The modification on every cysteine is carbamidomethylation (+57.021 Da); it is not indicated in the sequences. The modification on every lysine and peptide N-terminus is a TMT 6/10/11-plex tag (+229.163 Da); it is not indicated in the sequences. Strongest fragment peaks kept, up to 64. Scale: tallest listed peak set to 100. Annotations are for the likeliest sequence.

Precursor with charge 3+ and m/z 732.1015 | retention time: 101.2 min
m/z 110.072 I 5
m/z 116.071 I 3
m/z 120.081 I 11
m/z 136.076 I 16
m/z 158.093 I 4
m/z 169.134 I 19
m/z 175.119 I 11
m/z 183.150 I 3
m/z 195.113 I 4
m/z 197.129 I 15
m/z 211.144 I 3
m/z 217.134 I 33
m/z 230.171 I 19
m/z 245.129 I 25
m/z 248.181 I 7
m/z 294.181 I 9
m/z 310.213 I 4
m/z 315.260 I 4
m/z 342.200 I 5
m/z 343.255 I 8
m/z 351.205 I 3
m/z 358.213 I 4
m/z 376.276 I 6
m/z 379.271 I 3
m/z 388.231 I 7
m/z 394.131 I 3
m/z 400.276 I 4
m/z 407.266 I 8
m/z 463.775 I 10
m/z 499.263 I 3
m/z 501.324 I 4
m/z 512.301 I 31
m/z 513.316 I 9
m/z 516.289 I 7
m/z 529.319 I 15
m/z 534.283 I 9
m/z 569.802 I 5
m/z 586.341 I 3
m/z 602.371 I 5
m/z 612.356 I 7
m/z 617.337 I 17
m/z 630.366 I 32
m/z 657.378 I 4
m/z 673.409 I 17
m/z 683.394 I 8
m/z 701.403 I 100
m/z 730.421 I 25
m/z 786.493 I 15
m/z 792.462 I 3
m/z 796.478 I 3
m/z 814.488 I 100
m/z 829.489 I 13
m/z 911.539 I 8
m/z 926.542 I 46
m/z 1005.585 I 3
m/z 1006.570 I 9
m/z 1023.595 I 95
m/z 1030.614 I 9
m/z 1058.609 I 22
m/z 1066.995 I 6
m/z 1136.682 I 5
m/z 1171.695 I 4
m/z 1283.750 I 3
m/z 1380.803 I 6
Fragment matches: 175.119 is y1+, 388.231 is y4+, 516.289 is y5+, 617.337 is y6+, 730.421 is y7+, 829.489 is y8+, 926.542 is y9+, 463.775 is y9++, 1023.595 is y10+, 512.301 is y10++, 1136.682 is y11+, 1283.750 is y12+, 1380.803 is y13+, 343.255 is b1+, 400.276 is b2+, 529.319 is b3+, 630.366 is b4+, 701.403 is b5+, 814.488 is b6+, 911.539 is b7+, 1058.609 is b8+, 1171.695 is b9+, 158.093 is y1-NH3+, 499.263 is y5-NH3+, 1005.585 is y10-H2O+, 1006.570 is y10-NH3+, 612.356 is b4-H2O+, 683.394 is b5-H2O+, 796.478 is b6-H2O+, 315.260 is a1+, 501.324 is a3+, 602.371 is a4+, 673.409 is a5+, 786.493 is a6+, 1030.614 is a8+, 169.134 is int PV-CO, 183.150 is int LP-CO, 195.113 is int PP, 197.129 is int PV, 211.144 is int LP, 217.134 is int PF-CO, 245.129 is int PF, 294.181 is int PPV, 310.213 is int PVL, 358.213 is int LPF, 407.266 is int LPPV, 120.081 is immonium F, 230.171 is whole tag
ID: LGETALPFLPPVLTQGVGR [99%]
Precursor mass error: +4.7 ppm
Explained intensity: 90%
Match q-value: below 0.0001
Measured neutral mass: 2193.283 Da

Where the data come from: The sample is from Synechococcus elongatus PCC 7942 = FACHB-805. The sample: strain: PCC 7942; method: TMT labelling, nanoLC-MS/MS Q Exactive HF-X, HCD DDA; mixed conditions: uninduced, 2 h induced, 4 h induced degron system (3 replicates each). The peptides result from digestion with trypsin.